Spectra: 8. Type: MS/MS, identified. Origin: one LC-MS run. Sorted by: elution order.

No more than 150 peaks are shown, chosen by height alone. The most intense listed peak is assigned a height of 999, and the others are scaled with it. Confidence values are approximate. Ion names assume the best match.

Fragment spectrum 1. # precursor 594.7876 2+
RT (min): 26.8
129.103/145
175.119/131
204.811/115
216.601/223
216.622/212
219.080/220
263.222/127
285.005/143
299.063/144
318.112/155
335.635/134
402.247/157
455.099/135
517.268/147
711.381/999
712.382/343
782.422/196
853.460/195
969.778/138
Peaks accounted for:
y(6): 711.381
y(6) M+1: 712.382
internal M(+15.99)A: 219.080
y(7): 782.422
y(8): 853.460
y(3): 402.247
b(3)-H2O: 318.112
y(4): 517.268
y(1): 175.119
Likeliest peptide: STM(+15.99)AAPPDNLR 99%
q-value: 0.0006 | Order not fixed by the main ion series: S1-M3, N9-L10

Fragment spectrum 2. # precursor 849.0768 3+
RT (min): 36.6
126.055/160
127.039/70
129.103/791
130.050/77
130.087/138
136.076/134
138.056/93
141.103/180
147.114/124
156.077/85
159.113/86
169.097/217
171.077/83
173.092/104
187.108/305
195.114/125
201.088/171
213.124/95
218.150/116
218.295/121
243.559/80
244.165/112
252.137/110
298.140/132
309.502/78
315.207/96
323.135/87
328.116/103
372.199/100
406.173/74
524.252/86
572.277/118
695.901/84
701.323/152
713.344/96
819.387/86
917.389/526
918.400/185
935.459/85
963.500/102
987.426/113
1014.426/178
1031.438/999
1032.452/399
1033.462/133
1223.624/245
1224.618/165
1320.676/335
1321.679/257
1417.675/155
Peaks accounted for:
b(9): 1031.438
y(1)-H2O: 129.103
b(8): 917.389
y(14): 1320.676
y(14) M+1: 1321.679
y(13): 1223.624
b(8) M+1: 918.400
internal AE: 201.088
y(13) M+1: 1224.618
b(6): 701.323
y(1)-NH3: 130.087
imm(Y): 136.076
internal PP: 195.114
y(1): 147.114
b(5): 572.277
y(2): 218.150
internal AE-CO: 173.092
y(11): 963.500
b(3): 372.199
Likeliest peptide: TNRAEETDNPPPPYSASASTVAAAK 90%
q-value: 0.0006 | Order not fixed by the main ion series: T1-R3, A4-E5, T7-D8, P13-Y14, S15-A23

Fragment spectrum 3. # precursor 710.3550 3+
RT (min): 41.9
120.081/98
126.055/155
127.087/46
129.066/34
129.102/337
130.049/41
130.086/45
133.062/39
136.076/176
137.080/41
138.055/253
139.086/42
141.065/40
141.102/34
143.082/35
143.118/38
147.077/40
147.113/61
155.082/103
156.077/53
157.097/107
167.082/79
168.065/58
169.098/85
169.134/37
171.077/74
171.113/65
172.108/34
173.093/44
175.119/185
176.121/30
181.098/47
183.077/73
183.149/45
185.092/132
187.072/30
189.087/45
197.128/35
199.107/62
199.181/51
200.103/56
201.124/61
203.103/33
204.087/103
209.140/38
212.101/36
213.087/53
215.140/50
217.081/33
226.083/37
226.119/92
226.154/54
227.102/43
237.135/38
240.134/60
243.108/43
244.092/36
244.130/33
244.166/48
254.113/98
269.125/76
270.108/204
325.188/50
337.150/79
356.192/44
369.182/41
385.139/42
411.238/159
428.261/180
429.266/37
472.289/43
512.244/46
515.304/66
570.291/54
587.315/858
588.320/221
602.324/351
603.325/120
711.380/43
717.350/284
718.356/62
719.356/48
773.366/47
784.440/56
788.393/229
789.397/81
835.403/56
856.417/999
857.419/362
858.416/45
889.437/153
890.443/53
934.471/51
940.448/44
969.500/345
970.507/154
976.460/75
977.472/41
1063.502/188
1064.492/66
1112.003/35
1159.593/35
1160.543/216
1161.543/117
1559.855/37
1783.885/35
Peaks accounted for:
b(8): 856.417
b(5): 587.315
b(8) M+1: 857.419
y(6): 602.324
b(9): 969.500
internal GV-CO: 129.102
y(7): 717.350
y(8): 788.393
b(5) M+1: 588.320
y(12): 1160.543
internal DPG: 270.108
y(11): 1063.502
y(1): 175.119
y(4): 428.261
y(4)-NH3: 411.238
b(9) M+1: 970.507
y(9): 889.437
internal PS: 185.092
y(6) M+1: 603.325
y(12) M+1: 1161.543
internal GV: 157.097
internal PG: 155.082
y(8) M+1: 789.397
internal PS-H2O: 167.082
y(10): 976.460
internal ST-H2O: 171.077
y(7) M+1: 718.356
b(5)-NH3: 570.291
y(9) M+1: 890.443
internal DP: 213.087
internal TI: 215.140
y(7) M+2: 719.356
internal PG-CO: 127.087
b(8) M+2: 858.416
internal ST: 189.087
internal TA: 173.093
b(4): 472.289
y(10) M+1: 977.472
y(4) M+1: 429.266
internal TI-H2O: 197.128
internal TT: 203.103
internal AD: 187.072
y(1) M+1: 176.121
Likeliest peptide: RTTIDPGDLPSSTADSSPGVR 99%
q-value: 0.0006 | Order not fixed by the main ion series: R1-I4, P6-D8, P18-V20

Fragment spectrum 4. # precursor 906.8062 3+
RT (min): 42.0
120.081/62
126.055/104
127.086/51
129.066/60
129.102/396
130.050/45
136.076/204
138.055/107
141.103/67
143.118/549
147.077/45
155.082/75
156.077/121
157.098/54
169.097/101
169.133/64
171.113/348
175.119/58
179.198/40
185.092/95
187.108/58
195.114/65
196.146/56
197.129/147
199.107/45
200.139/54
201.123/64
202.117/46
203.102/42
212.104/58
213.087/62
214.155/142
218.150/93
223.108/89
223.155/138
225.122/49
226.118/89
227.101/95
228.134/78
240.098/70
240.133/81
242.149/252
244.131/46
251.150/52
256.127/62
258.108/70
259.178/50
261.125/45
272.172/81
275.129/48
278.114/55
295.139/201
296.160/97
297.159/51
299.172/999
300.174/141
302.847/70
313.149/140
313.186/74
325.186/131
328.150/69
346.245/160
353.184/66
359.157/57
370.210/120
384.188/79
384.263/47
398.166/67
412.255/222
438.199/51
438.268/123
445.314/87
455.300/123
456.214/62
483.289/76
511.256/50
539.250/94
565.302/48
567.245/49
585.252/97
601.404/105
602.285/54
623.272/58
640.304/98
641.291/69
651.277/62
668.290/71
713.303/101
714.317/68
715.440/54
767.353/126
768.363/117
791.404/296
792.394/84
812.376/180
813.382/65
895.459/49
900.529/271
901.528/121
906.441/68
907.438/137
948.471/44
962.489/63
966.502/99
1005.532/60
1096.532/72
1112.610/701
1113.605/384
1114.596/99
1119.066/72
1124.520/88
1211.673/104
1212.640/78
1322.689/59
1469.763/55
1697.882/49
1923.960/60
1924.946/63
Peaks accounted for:
b(3): 299.172
y(11): 1112.610
a(2): 143.118
y(1)-H2O: 129.102
y(11) M+1: 1113.605
b(2): 171.113
y(9): 900.529
b(4): 412.255
internal PSQ-H2O: 295.139
y(3): 346.245
b(3) M+1: 300.174
internal PSQ: 313.149
internal QVP: 325.186
a(5): 455.300
y(9) M+1: 901.528
internal NGVV: 370.210
y(6): 601.404
y(12): 1211.673
internal PETQE: 585.252
internal PSQPE: 539.250
y(2): 218.150
y(4): 445.314
internal APSQ: 384.188
b(5): 483.289
internal QIA: 313.186
internal PET: 328.150
internal PDGQ: 398.166
y(2)-NH3: 201.123
y(18) 2+: 962.489
internal APS: 256.127
y(18): 1923.960
internal ETQ: 359.157
y(2)-H2O: 200.139
y(7): 715.440
y(16): 1697.882
a(4): 384.263
Likeliest peptide: GIQIAPSQPETQEQVPDGQNGVVKAK 99%
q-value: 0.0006 | Order not fixed by the main ion series: G1-I2, P6-Q8, P9-E10, T11-Q14, P16-D17, G18-Q19, G21-V22, A25-K26

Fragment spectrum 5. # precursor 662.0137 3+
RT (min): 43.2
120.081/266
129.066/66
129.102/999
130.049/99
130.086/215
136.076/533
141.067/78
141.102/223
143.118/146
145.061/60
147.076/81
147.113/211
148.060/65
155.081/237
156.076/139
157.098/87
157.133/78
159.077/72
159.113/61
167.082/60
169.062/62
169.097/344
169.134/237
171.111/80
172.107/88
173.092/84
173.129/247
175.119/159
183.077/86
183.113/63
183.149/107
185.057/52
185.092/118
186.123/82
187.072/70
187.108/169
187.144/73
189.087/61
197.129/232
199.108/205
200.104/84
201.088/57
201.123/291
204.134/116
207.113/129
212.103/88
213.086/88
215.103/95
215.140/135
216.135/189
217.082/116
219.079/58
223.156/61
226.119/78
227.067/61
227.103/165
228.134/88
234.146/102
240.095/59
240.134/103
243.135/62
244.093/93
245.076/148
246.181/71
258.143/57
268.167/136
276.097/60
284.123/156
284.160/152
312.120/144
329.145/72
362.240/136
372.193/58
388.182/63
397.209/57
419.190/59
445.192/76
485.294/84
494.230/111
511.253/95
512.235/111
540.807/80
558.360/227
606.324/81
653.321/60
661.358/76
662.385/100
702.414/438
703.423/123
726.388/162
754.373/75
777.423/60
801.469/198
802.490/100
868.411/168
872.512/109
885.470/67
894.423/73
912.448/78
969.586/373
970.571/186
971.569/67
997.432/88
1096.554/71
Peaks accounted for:
y(1)-H2O: 129.102
y(7): 702.414
y(10): 969.586
y(5): 558.360
y(1)-NH3: 130.086
y(1): 147.113
y(8): 801.469
b(8)-H2O: 868.411
internal SPV: 284.160
b(3)-NH3: 312.120
internal PAV: 268.167
y(3): 362.240
y(7) M+1: 703.423
b(5)-NH3: 512.235
y(9): 872.512
b(5)-H2O: 511.253
b(9)-H2O: 997.432
a(2): 172.107
internal AVG: 228.134
b(2)-NH3: 183.077
y(10) 2+: 485.294
b(2): 200.104
y(11)-H2O 2+: 540.807
internal SLED: 445.192
b(7)-NH3: 754.373
b(3): 329.145
internal EPAV: 397.209
Likeliest peptide: QAELSLEDEPAVGSPVSKK 99%
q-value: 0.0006 | Order not fixed by the main ion series: Q1-A2, L4-E9, G13-S14, P15-V16, S17-K18

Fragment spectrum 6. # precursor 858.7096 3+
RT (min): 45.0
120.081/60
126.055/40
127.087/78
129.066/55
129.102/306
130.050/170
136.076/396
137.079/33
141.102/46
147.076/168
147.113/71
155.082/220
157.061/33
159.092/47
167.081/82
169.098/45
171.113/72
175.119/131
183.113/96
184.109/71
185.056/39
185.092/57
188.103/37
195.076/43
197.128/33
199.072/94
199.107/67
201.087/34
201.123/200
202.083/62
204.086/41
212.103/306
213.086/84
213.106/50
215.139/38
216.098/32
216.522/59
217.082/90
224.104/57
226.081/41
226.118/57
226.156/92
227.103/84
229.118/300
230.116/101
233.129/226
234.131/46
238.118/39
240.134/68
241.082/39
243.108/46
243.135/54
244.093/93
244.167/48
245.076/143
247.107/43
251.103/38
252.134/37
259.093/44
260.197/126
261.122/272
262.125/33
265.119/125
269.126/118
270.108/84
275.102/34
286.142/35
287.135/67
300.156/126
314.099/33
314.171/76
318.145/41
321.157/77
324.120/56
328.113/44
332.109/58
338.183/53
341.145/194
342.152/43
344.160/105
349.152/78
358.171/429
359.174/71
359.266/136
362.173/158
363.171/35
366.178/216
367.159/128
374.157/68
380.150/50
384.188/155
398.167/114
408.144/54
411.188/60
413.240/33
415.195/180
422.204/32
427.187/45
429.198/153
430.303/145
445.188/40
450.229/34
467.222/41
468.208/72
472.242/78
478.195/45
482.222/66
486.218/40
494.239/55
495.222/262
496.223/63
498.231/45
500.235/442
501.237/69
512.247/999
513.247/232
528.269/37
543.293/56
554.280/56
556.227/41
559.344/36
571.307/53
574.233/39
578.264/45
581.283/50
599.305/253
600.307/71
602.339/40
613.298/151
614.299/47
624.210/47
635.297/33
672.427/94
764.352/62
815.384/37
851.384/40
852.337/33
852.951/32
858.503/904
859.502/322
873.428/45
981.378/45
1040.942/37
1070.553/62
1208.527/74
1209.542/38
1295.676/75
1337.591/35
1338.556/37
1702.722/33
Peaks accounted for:
y(5): 512.247
y(3): 358.171
imm(Y): 136.076
b(2): 229.118
y(2): 261.122
y(5)-NH3: 495.222
y(5) M+1: 513.247
internal PGPN: 366.178
a(2): 201.123
y(3)-NH3: 341.145
y(4): 415.195
y(1)-NH3: 130.050
y(1): 147.076
internal PYT: 362.173
y(6): 613.298
internal GPN: 269.126
y(4)-NH3: 398.167
internal PYT-H2O: 344.160
y(2)-NH3: 244.093
internal DEKV: 472.242
b(10): 1208.527
y(3) M+1: 359.174
y(5)-NH3 M+1: 496.223
internal DES: 332.109
y(1)-H2O: 129.066
y(6) M+1: 614.299
y(2)-H2O: 243.108
b(8): 981.378
b(4)-H2O: 427.187
b(5)-H2O: 556.227
b(4): 445.188
b(5): 574.233
internal PGP: 252.134
b(11): 1337.591
y(2) M+1: 262.125
internal DES-H2O: 314.099
imm(Y) M+1: 137.079
b(7): 852.337
Likeliest peptide: LDESEYDEKVEYSNPYTPGPNQ 90%
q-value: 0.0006 | Order not fixed by the main ion series: L1-D2, E3-S4, Y6-D7, K9-V10, Y12-Y16

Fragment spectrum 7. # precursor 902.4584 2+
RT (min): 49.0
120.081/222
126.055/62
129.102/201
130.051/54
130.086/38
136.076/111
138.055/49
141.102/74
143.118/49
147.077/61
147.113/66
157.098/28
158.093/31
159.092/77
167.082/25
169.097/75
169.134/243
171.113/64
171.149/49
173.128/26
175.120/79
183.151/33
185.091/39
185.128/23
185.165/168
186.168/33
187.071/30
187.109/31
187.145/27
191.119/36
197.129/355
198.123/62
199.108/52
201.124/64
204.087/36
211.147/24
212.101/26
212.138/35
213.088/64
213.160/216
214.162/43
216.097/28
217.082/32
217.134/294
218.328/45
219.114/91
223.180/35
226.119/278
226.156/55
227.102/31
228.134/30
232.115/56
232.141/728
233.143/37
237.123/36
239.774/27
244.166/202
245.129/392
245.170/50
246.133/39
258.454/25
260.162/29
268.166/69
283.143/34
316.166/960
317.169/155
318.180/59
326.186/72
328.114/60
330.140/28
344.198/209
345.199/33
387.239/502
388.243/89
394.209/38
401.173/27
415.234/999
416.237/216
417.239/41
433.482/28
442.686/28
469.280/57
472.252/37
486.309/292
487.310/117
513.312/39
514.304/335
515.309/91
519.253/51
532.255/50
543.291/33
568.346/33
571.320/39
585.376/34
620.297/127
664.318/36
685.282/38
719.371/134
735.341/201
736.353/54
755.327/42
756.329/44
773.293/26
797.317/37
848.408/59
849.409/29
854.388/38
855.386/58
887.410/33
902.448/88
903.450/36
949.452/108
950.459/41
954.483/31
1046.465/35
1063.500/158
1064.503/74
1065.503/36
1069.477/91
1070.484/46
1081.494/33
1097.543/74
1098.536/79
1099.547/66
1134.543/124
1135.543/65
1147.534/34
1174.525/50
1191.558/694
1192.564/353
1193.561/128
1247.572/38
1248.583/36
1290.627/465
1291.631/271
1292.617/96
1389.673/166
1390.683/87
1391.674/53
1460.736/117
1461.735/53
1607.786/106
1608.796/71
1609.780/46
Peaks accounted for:
b(4): 415.234
internal PFA: 316.166
y(2): 232.141
y(12): 1191.558
a(4): 387.239
y(13): 1290.627
internal PF: 245.129
b(2): 197.129
y(12) M+1: 1192.564
b(5): 514.304
internal PF-CO: 217.134
a(5): 486.309
y(13) M+1: 1291.631
a(2): 169.134
imm(F): 120.081
b(4) M+1: 416.237
b(3): 344.198
internal VG-CO: 129.102
y(10): 1063.500
internal PFA M+1: 317.169
y(7): 719.371
y(12) M+2: 1193.561
y(6): 620.297
y(11): 1134.543
a(5) M+1: 487.310
y(15): 1460.736
y(9): 949.452
y(16): 1607.786
internal FA: 219.114
b(5) M+1: 515.309
a(4) M+1: 388.243
y(1): 175.120
y(10) M+1: 1064.503
b(3)-H2O: 326.186
y(16) M+1: 1608.796
y(11) M+1: 1135.543
internal AV: 171.113
internal VT: 201.124
internal FAV: 318.180
y(8): 848.408
y(15) M+1: 1461.735
y(5): 519.253
y(10) 2+: 532.255
y(12)-NH3: 1174.525
internal AV-CO: 143.118
y(9) M+1: 950.459
b(4) M+2: 417.239
internal PF M+1: 246.133
internal PFAVVG: 571.320
y(2) M+1: 233.143
y(10) M+2: 1065.503
internal FA-CO: 191.119
y(10)-NH3: 1046.465
b(3) M+1: 345.199
y(1)-NH3: 158.093
internal AD: 187.071
internal VGA: 228.134
y(8) M+1: 849.409
y(3)-NH3: 330.140
internal VG: 157.098
internal NT: 216.097
y(4)-NH3: 401.173
internal VT-CO: 173.128
Likeliest peptide: VPFAVVGANTEVTTADGR 90%
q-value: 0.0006 | Order not fixed by the main ion series: V1-P2, T14-D16

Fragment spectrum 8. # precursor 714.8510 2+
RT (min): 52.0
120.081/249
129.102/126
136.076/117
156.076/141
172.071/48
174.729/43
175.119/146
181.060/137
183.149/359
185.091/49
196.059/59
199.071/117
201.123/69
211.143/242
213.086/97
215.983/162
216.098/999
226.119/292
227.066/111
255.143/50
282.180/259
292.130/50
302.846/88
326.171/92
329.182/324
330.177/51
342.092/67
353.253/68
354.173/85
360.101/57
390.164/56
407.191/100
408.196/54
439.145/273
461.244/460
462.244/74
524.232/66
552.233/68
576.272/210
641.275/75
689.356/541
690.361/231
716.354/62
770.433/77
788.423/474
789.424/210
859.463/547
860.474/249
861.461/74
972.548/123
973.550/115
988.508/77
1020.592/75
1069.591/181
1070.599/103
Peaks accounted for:
internal NT: 216.098
y(8): 859.463
y(6): 689.356
y(7): 788.423
y(4): 461.244
internal PL-CO: 183.149
b(4)-H2O: 439.145
internal PLA: 282.180
internal PL: 211.143
y(6) M+1: 690.361
y(5): 576.272
y(7) M+1: 789.424
y(10): 1069.591
y(1): 175.119
y(9): 972.548
y(9) M+1: 973.550
b(2)-H2O: 227.066
y(10) M+1: 1070.599
internal DP: 213.086
internal DPL: 326.171
b(6): 641.275
y(4) M+1: 462.244
b(5)-H2O: 552.233
b(3)-H2O: 342.092
b(3): 360.101
y(3)-NH3: 330.177
internal DP-CO: 185.091
Likeliest peptide: EDDPLAVLDNTAR 99%
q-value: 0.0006 | Order not fixed by the main ion series: E1-D3, N10-A12

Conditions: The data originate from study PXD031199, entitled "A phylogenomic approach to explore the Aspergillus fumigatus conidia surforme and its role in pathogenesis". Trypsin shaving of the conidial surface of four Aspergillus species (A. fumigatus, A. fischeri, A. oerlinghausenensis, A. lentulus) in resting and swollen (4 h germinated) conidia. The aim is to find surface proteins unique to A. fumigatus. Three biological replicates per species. Recorded for this sample: material: conidial surface peptides (trypsin shaving); medium: potato dextrose agar. Protein digestion was performed with trypsin. Which instrument? Q Exactive HF.